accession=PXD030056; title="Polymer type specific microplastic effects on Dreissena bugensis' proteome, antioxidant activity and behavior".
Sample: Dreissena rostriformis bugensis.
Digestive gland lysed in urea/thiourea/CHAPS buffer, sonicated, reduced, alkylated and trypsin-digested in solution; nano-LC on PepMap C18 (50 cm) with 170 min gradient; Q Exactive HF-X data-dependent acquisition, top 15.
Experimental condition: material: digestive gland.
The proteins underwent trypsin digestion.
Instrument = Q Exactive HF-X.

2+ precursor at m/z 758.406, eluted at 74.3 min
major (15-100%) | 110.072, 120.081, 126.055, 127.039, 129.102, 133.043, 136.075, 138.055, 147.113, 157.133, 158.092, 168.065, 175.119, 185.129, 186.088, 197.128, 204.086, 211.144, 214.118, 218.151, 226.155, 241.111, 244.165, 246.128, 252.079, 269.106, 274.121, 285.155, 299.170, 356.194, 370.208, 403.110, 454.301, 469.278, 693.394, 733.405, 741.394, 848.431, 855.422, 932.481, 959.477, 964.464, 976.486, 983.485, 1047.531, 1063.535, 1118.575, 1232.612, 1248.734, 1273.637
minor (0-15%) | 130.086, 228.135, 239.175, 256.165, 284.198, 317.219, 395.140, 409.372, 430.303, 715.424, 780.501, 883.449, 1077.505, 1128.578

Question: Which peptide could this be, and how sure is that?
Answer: LAVNAAQDSTDLVAK
P(correct): 0.99

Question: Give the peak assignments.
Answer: {"147.113": "y1", "218.151": "y2", "317.219": "y3", "430.303": "y4", "733.405": "y7", "848.431": "y8", "976.486": "y9", "1047.531": "y10", "1118.575": "y11", "1232.612": "y12", "185.129": "b2", "284.198": "b3", "469.278": "b5", "129.102": "y1-H2O", "130.086": "y1-NH3", "959.477": "y9-NH3", "157.133": "a2", "285.155": "internal AVN", "356.194": "internal AVNA"}

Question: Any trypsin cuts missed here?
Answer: It has none.

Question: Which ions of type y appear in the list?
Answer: y1, y2, y3, y4, y7, y8, y9, y10, y11 and y12.